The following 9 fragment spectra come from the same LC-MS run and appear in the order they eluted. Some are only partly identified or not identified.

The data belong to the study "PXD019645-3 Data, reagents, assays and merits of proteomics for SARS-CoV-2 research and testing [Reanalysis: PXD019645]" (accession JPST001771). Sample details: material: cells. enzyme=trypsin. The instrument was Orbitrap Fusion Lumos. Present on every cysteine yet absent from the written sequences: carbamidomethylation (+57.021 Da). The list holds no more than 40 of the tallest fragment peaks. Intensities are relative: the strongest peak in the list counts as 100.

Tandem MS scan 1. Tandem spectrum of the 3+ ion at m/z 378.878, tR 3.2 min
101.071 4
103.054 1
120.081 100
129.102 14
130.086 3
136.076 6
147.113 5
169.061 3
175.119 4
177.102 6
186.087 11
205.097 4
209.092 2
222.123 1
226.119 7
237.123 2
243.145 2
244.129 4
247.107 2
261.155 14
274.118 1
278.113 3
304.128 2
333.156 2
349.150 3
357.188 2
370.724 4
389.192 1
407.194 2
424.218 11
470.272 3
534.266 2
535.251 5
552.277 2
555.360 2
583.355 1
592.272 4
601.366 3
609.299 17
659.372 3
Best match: not identified

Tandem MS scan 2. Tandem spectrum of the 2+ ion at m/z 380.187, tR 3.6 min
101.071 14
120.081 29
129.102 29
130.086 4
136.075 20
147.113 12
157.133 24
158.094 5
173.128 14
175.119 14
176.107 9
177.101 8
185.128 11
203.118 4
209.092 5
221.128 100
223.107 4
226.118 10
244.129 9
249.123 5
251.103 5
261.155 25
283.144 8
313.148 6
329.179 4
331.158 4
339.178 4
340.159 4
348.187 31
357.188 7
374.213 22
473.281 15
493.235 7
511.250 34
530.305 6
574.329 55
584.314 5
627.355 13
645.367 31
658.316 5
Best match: no peptide assigned

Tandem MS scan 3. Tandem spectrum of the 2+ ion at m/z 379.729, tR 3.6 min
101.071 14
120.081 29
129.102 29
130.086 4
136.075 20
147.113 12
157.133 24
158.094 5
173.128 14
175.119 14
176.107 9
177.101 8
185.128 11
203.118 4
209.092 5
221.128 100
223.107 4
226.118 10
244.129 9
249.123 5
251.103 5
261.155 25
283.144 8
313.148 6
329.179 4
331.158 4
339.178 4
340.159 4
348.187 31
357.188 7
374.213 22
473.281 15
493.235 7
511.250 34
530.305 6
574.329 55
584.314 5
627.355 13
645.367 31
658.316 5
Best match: LATVQAR
Confidence in the match: 95%
Backbone bonds with an ion: 5 of 6
Fragment ions: y5 574.329; y6 645.367; a2 157.133; y3 374.213; y4 473.281; y1 175.119; imm Q 101.071; y6-H2O 627.355; b2 185.128; y3-NH3 357.188; y1-NH3 158.094; int. TVQ 329.179

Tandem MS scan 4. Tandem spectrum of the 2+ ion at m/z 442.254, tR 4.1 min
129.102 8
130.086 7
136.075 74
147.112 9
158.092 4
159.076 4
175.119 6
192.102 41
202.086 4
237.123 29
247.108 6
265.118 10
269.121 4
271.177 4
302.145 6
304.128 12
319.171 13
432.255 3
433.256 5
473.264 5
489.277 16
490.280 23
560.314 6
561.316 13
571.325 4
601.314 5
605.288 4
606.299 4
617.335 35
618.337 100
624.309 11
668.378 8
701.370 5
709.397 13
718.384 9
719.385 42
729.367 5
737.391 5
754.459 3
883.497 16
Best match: no confident match

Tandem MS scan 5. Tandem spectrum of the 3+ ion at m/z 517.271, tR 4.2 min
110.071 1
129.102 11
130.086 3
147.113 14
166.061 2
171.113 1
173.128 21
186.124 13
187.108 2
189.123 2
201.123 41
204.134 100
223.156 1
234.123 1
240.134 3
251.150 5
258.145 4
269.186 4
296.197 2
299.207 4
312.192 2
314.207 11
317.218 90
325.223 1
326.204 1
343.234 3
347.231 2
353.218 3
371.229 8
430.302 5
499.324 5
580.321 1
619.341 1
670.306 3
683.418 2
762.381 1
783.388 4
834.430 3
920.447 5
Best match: unidentified

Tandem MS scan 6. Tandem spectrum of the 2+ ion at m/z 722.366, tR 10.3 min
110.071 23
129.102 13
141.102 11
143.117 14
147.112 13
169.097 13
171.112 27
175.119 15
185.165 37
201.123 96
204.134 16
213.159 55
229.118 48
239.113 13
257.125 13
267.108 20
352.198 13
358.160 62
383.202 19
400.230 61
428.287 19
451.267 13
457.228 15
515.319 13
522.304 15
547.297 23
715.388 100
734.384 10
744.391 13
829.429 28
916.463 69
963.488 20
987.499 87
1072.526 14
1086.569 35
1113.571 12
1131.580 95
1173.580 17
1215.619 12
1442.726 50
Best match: DIEVASNPAFPQR
Confidence in the match: 99%
Backbone bonds with an ion: 9 of 12
Fragment ions: y6 715.388; a2 201.123; y9 987.499; y8 916.463; b3 358.160; y3 400.230; b2 229.118; y10 1086.569; y7 829.429; int. VA 171.112; y4 547.297; y3-NH3 383.202; b4 457.228; y1 175.119; int. VA-CO 143.117; int. PA 169.097; y11 1215.619; int. PA-CO 141.102

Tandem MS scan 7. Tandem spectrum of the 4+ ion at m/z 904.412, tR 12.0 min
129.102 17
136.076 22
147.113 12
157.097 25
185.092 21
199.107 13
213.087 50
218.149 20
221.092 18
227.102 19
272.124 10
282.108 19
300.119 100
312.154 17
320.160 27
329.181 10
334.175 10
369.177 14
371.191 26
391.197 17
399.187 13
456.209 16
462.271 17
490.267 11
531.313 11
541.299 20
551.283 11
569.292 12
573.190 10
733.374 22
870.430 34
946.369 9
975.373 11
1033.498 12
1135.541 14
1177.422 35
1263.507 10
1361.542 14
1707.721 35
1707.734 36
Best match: not identified

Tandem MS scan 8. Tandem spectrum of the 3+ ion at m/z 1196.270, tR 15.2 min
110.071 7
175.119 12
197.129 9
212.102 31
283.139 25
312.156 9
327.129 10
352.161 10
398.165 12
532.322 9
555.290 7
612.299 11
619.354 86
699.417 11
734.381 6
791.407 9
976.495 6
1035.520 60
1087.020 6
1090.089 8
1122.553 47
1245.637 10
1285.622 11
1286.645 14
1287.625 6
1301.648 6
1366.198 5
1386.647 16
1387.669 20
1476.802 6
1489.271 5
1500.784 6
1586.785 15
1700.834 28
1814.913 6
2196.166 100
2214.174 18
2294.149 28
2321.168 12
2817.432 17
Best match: unidentified

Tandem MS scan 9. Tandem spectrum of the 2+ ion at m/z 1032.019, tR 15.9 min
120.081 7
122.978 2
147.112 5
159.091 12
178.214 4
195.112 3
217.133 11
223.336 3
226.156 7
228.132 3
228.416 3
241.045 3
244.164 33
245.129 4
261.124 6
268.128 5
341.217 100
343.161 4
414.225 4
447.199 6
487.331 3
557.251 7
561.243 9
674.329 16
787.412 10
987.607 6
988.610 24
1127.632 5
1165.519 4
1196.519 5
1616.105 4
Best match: FPSTGVDTMPYWNLLPPK
Confidence in the match: 90%
Backbone bonds with an ion: 7 of 17
Fragment ions: y3 341.217; y2 244.164; int. PYWNL 674.329; imm W 159.091; a2 217.133; y13(2+) 787.412; int. PYWN 561.243; imm F 120.081; y2-H2O 226.156; int. PSTGVD 557.251; int. PY 261.124; int. PYW 447.199; y1 147.112; b11 1196.519; y9 1127.632; int. PSTG 343.161; b2 245.129; int. NL 228.132; int. PP 195.112